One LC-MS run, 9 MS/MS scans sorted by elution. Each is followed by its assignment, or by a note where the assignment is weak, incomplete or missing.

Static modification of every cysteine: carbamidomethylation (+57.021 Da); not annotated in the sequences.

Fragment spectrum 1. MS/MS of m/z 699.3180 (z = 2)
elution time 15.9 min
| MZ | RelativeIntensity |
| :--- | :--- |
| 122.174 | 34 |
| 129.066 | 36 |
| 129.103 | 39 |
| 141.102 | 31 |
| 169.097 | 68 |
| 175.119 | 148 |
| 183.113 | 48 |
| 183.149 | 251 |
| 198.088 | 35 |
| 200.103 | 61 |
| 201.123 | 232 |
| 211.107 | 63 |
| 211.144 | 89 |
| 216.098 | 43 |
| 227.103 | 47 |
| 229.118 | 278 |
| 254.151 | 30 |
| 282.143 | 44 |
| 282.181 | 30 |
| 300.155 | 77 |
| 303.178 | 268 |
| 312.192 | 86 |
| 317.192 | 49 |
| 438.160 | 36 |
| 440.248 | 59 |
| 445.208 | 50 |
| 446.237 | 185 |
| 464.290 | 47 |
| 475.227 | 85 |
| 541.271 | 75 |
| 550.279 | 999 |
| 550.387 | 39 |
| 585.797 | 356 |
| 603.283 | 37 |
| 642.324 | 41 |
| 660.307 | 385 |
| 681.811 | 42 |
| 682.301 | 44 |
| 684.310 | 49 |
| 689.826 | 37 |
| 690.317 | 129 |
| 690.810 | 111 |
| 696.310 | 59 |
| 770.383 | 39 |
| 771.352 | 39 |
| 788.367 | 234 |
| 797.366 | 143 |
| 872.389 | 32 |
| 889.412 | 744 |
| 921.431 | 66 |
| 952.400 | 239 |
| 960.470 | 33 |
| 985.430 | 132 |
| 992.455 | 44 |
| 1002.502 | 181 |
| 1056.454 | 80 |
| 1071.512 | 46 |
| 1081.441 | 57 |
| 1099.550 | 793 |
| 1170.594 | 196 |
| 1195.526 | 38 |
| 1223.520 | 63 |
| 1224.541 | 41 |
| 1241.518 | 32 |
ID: none found

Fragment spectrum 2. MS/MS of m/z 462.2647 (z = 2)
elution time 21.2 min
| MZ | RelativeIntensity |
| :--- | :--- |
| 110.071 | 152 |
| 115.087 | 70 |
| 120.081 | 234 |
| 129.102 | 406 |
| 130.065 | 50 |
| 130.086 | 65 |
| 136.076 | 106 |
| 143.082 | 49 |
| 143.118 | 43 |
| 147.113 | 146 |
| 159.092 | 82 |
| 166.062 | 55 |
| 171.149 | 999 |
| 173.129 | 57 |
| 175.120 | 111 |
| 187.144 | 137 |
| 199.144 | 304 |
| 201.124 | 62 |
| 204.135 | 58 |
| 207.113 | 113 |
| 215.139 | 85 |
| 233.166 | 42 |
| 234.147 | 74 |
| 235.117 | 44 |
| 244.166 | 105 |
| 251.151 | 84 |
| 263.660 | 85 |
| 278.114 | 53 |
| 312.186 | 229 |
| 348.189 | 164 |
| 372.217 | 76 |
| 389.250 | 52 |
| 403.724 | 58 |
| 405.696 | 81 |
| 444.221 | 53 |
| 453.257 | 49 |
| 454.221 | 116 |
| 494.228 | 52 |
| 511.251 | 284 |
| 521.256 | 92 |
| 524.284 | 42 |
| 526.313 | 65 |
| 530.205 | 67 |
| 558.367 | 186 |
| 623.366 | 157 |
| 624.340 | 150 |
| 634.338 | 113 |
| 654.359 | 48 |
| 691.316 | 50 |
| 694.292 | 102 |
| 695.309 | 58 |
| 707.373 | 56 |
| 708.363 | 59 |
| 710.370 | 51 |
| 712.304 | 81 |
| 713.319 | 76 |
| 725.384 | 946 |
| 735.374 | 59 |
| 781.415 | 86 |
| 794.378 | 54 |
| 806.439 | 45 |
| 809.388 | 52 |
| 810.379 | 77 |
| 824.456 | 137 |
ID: VVTLYNSK (99%)
Elemental formula: C42H70N10O13
Error: +2.7 ppm
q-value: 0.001
Residues the ladder does not order: none
Peak labels: 147.113 [y1], 234.147 [y2], 348.189 [y3], 511.251 [y4], 624.340 [y5], 725.384 [y6], 824.456 [y7], 199.144 [b2], 129.102 [y1-18], 130.086 [y1-17], 494.228 [y4-17], 707.373 [y6-18], 708.363 [y6-17], 806.439 [y7-18], 403.724 [y7-18^2], 171.149 [a2], 453.257 [p-18^2], 173.129 [internal-VT-28], 187.144 [internal-TL-28], 201.124 [internal-VT], 215.139 [internal-TL], 278.114 [internal-YN], 136.076 [immonium Y]

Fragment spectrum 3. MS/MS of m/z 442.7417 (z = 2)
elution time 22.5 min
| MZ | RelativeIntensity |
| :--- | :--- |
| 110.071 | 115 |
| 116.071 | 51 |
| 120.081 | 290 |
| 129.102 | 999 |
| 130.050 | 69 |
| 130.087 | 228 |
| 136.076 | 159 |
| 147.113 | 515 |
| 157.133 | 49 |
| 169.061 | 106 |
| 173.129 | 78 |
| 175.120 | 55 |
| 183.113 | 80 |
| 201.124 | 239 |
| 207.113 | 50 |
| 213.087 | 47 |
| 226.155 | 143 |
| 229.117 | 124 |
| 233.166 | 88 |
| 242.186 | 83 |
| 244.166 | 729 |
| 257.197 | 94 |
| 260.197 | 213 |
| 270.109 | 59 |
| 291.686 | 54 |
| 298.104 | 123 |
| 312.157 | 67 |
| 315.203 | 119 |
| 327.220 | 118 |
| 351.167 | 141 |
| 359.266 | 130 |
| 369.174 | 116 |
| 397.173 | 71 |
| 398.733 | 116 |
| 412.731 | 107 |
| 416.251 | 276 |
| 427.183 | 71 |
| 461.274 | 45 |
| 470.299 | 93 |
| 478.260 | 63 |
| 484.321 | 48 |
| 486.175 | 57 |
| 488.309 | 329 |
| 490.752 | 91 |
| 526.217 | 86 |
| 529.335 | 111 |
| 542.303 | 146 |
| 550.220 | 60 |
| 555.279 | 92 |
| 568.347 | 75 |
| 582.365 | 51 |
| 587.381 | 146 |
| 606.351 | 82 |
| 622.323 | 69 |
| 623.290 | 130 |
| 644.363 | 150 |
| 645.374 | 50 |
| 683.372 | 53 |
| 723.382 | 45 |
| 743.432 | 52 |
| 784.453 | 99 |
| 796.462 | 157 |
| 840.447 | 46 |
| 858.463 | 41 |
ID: EGE(-h2o)VEVLK (55%) or E(-h2o)GEVEVLK (35%)
These differ only in where the modification sits.
Peak labels (best match): 147.113 [y1], 260.197 [y2], 359.266 [y3], 488.309 [y4], 587.381 [y5], 298.104 [b3], 397.173 [b4], 526.217 [b5], 129.102 [y1-18], 130.087 [y1-17], 242.186 [y2-18], 470.299 [y4-18], 169.061 [b2-18], 270.109 [a3]

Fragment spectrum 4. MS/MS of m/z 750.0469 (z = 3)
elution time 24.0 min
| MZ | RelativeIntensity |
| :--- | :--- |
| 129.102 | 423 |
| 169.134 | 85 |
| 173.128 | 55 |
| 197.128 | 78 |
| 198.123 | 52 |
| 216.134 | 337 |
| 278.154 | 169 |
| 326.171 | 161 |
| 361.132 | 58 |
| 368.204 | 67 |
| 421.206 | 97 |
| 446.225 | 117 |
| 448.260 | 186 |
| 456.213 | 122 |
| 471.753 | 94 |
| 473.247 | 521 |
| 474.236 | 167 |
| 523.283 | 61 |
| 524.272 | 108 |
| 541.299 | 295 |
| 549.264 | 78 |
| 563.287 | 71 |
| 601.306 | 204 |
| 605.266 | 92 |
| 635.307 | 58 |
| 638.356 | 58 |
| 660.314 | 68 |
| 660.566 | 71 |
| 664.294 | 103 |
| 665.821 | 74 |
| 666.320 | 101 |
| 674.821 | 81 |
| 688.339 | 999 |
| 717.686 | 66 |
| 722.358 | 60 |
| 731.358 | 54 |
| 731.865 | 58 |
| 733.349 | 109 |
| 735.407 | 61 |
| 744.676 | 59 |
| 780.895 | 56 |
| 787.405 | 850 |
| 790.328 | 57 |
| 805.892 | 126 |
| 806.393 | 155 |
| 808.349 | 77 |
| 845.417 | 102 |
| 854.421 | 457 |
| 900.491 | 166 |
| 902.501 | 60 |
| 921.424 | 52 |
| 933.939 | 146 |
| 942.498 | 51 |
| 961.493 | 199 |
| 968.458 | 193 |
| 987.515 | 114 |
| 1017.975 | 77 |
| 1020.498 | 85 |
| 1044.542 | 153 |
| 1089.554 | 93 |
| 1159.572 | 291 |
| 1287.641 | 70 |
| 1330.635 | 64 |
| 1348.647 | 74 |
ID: SKPVEPPPEQN(deam)GSIVSQPNSR (98%)
Elemental formula: C95H154N28O35
Error: +2.5 ppm
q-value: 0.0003
Residues the ladder does not order: S1-K2, V4-E5, P8-E9, P18-R21
Peak labels: 473.247 [y4], 601.306 [y5], 688.339 [y6], 787.405 [y7], 900.491 [y8], 987.515 [y9], 1044.542 [y10], 1159.572 [y11], 1287.641 [y12], 805.892 [y15^2], 854.421 [y16^2], 968.458 [y18^2], 216.134 [b2], 541.299 [b5], 638.356 [b6], 735.407 [b7], 368.204 [b7^2], 961.493 [b9], 1089.554 [b10], 1348.647 [b13], 674.821 [b13^2], 731.358 [b14^2], 780.895 [b15^2], 456.213 [y4-17], 635.307 [y12-18^2], 845.417 [y16-18^2], 198.123 [b2-18], 523.283 [b5-18], 524.272 [b5-17], 1330.635 [b13-18], 665.821 [b13-18^2], 666.320 [b13-17^2], 722.358 [b14-18^2], 169.134 [internal-PV-28], 197.128 [internal-PV], 326.171 [internal-PVE], 421.206 [internal-EPPP], 549.264 [internal-PPPEQ], 664.294 [internal-PPPEQN(deam)], 731.865 [b14^2 isotope], 806.393 [y15^2 isotope]

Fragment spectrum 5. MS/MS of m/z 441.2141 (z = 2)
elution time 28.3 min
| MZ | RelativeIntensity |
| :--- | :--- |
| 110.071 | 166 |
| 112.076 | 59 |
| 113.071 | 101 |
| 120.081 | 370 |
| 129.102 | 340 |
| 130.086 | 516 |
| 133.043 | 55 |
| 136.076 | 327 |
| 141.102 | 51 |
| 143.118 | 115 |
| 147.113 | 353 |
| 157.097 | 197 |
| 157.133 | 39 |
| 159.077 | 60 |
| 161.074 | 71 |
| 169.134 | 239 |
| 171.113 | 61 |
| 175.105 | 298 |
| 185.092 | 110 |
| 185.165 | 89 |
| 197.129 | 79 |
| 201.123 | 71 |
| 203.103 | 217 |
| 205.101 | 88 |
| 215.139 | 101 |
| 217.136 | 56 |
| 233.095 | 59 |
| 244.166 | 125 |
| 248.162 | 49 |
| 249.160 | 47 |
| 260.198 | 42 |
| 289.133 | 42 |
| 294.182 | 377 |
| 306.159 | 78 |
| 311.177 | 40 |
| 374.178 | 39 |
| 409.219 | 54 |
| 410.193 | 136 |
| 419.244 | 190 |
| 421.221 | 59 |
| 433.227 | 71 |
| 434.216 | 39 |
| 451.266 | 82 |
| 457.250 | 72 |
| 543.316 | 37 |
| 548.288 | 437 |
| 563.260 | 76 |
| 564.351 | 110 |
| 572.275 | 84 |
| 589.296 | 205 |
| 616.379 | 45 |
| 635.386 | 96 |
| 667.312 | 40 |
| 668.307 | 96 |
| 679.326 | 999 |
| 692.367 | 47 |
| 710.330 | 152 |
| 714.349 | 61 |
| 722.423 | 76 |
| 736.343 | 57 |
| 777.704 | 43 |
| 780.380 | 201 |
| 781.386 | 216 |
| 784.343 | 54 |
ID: TTMELMR (99%)
Elemental formula: C35H64N10O12S2
Error: -1.1 ppm
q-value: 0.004
Residues the ladder does not order: M6-R7
Peak labels: 306.159 [y2], 419.244 [y3], 548.288 [y4], 679.326 [y5], 780.380 [y6], 203.103 [b2], 289.133 [y2-17], 185.092 [b2-18], 374.178 [internal-MEL]

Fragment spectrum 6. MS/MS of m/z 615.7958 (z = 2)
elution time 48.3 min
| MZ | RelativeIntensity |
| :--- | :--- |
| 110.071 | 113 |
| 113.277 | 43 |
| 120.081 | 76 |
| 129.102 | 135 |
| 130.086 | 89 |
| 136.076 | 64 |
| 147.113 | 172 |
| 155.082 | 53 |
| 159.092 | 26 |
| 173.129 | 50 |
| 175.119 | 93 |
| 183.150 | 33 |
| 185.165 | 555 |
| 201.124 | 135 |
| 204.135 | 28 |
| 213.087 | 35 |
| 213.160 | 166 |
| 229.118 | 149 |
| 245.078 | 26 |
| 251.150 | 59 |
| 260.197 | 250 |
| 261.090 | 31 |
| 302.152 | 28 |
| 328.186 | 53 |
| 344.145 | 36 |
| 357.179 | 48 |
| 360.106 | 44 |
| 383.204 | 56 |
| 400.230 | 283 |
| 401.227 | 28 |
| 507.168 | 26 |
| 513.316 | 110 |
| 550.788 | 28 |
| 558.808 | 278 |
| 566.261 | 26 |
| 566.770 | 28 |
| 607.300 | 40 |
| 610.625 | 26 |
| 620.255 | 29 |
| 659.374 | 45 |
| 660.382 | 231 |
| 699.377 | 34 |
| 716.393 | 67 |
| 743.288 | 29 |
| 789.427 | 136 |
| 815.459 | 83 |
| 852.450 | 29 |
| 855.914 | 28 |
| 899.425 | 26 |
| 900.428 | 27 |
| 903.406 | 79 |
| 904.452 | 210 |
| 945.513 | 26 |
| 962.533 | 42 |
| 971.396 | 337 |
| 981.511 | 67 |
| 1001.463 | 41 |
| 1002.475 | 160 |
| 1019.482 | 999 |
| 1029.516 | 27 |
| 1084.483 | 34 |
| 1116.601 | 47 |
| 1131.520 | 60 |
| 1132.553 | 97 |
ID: VEVTEFEDIK plus a sodium ion in place of a proton (+21.982 Da), site not determined (90%)
Peak labels: 147.113 [y1], 260.197 [y2], 903.406 [y7], 1002.475 [y8], 1131.520 [y9], 566.261 [y9^2], 229.118 [b2], 328.186 [b3], 971.396 [b8], 1084.483 [b9], 129.102 [y1-18], 130.086 [y1-17], 201.124 [a2], 120.081 [immonium F]

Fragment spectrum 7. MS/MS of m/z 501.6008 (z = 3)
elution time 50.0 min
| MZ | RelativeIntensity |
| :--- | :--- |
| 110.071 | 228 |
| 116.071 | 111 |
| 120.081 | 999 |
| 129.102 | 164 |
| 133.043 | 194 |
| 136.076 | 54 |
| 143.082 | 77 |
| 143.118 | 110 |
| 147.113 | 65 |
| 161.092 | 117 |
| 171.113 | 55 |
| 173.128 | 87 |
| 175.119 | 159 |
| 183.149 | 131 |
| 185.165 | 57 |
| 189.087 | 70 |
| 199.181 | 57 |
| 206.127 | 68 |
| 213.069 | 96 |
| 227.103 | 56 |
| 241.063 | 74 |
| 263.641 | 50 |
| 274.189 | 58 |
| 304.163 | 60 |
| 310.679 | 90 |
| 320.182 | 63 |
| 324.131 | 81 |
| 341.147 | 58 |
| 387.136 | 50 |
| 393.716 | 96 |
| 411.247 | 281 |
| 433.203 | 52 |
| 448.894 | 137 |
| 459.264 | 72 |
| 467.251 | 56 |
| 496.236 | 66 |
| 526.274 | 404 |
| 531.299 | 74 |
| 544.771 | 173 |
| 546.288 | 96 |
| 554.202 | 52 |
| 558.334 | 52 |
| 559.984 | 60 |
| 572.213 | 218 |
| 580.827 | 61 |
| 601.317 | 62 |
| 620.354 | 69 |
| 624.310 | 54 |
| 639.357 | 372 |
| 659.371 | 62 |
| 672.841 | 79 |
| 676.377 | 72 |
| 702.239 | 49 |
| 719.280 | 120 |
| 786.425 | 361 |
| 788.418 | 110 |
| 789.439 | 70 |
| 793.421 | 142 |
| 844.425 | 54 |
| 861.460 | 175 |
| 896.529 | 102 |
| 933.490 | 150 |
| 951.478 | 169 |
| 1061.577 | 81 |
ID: STIIHYEILEER (99%)
Elemental formula: C67H107N17O22
Error: +1.9 ppm
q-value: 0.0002
Residues the ladder does not order: S1-T2
Peak labels: 175.119 [y1], 304.163 [y2], 433.203 [y3], 546.288 [y4], 659.371 [y5], 788.418 [y6], 951.478 [y7], 544.771 [y8^2], 601.317 [y9^2], 189.087 [b2], 844.425 [b7], 161.092 [a2], 110.071 [immonium H], 136.076 [immonium Y]

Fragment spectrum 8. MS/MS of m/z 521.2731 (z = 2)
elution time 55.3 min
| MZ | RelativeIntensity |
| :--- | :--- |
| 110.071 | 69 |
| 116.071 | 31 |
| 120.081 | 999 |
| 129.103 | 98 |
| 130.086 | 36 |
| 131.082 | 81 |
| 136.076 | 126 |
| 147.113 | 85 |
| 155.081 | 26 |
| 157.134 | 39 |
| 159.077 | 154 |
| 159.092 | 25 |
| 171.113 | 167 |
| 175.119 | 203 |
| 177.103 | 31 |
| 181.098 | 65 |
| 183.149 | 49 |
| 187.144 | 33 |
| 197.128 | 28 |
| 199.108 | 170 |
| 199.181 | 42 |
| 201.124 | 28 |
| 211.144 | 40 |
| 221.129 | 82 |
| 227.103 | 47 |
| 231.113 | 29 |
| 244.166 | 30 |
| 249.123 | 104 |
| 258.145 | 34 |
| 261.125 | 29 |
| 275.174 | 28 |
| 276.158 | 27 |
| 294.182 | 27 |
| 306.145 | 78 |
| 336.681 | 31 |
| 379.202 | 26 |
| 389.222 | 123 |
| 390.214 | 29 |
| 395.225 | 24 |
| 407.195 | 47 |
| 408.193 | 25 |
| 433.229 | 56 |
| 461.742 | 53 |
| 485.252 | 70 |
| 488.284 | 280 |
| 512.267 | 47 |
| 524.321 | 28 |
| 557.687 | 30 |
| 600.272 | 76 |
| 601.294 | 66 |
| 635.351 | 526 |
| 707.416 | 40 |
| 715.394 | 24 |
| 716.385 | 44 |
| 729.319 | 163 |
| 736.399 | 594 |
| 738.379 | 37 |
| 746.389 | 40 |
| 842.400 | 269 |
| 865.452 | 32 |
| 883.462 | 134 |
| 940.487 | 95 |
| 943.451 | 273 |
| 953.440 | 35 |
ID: TGFTFVVDR (99%)
Elemental formula: C48H72N12O14
Error: +2.4 ppm
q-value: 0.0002
Residues the ladder does not order: V6-D8
Peak labels: 175.119 [y1], 488.284 [y4], 635.351 [y5], 736.399 [y6], 883.462 [y7], 940.487 [y8], 159.077 [b2], 306.145 [b3], 407.195 [b4], 865.452 [y7-18], 433.229 [y7-18^2], 461.742 [y8-18^2], 131.082 [a2], 512.267 [p-18^2], 221.129 [internal-FT-28], 231.113 [internal-FT-18], 249.123 [internal-FT], 120.081 [immonium F]

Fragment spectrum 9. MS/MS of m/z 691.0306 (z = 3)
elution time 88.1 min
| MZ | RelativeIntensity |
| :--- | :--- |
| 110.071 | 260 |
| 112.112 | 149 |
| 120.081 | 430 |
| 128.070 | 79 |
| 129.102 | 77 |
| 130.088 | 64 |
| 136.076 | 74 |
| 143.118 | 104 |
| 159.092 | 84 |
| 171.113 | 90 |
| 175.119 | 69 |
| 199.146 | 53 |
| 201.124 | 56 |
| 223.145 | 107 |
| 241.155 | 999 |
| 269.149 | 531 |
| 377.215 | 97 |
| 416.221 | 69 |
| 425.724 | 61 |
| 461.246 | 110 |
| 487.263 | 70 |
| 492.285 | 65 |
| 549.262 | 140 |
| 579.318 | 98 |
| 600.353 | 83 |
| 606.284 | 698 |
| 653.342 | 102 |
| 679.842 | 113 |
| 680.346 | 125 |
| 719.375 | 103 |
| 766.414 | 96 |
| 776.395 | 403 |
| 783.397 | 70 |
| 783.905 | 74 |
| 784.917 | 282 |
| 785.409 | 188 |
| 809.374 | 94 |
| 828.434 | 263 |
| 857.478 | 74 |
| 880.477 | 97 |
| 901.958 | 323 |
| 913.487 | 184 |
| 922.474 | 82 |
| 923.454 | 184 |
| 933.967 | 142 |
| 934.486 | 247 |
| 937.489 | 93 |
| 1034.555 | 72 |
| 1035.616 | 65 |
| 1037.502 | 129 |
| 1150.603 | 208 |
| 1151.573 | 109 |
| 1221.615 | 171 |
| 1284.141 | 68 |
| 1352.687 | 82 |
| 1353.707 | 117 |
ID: (+26)-ELFSPLHALNFGIGGDTTR (85%)
Error: +8.0 ppm
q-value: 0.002
Residues the ladder does not order: E1-L2, P5-L6, G15-D16
Peak labels: 175.119 [y1], 377.215 [y3], 549.262 [y5], 606.284 [y6], 719.375 [y7], 776.395 [y8], 923.454 [y9], 1037.502 [y10], 1150.603 [y11], 1221.615 [y12], 679.842 [y13^2], 784.917 [y15^2], 828.434 [y16^2], 901.958 [y17^2], 269.149 [b2], 416.221 [b3], 425.724 [b7^2], 461.246 [b8^2], 1034.555 [b9], 1352.687 [b12], 128.070 [a1], 241.155 [a2], 143.118 [internal-GI-28], 171.113 [internal-GI], 110.071 [immonium H], 120.081 [immonium F], 680.346 [y13^2 isotope]

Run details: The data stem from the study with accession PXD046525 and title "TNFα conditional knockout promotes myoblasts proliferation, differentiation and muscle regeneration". Sample: Mus musculus. The study asks how loss of TNFα in muscle affects myoblast differentiation and which proteins in the TNFα pathway change. Primary myoblasts from floxed control and TNFα conditional knockout mice were differentiated for 2 days, and their nuclear and cytoplasmic proteins were profiled separately. Nuclear/cytoplasmic protein kit extraction, sonication, acetone precipitation, trypsin digestion, DTT/IAA; nanoLC (EASY-nLC 1200, 25 cm C18, 90 min gradient) on Orbitrap Exploris 480 with FAIMS (-45/-65 V), DDA top-25 HCD. Conditions of this sample: material: primary myoblasts; genotype: floxed control (Tnf flox); time: 2 days differentiation; extract: cytoplasmic protein fraction. Cleavage enzyme: trypsin. The peptide ions were fragmented by HCD; the mass spectrometer was Orbitrap Exploris 480.